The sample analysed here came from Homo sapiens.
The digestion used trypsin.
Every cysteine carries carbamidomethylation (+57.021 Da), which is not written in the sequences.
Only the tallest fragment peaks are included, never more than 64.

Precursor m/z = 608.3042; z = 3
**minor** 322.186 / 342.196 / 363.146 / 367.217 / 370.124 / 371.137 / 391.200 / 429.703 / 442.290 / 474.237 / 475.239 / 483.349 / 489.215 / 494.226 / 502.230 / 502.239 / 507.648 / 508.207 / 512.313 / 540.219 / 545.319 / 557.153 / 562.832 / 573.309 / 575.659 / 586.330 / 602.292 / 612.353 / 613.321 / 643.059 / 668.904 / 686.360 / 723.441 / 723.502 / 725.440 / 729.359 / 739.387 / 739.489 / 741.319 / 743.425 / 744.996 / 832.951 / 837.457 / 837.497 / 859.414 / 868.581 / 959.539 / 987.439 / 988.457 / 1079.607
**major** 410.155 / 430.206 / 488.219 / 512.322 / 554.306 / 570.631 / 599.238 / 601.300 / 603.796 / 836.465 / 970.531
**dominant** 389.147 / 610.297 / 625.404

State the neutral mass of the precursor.
Using (m/z − 1.00728) × 3, the mass is 1821.891 Da.

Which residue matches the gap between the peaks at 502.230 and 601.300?
Gap 99.070: valine (V), residue mass 99.068.

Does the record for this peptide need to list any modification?
Yes, the peptide is modified: phosphorylation on S12.

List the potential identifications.
CDILVQEELLAS(+79.97)PKK (0.99)

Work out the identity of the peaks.
mz,ion
371.14,b3-H2O+
389.15,b3+
474.24,a4+
502.23,b4+
512.32,y5-H3PO4+
573.31,a5+
601.30,b5+
602.29,precursor-H2O+++
610.30,y5+
612.35,y11-H3PO4++
625.40,y6-H3PO4+
668.90,y12-H3PO4++
725.44,y13-H3PO4++
729.36,b6+
836.47,y7+
987.44,b8+

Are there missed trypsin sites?
1 missed: after K14.

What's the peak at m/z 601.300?
The peak at m/z 601.300 comes from b5+, that is, the first 5 residues (CDILV), charge 1+.

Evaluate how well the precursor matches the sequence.
Error in ppm: -2.2 (calculated m/z 608.3055).

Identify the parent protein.
Chromosome alignment-maintaining phosphoprotein 1 (CHAMP1, Q96JM3), residues 592 to 606.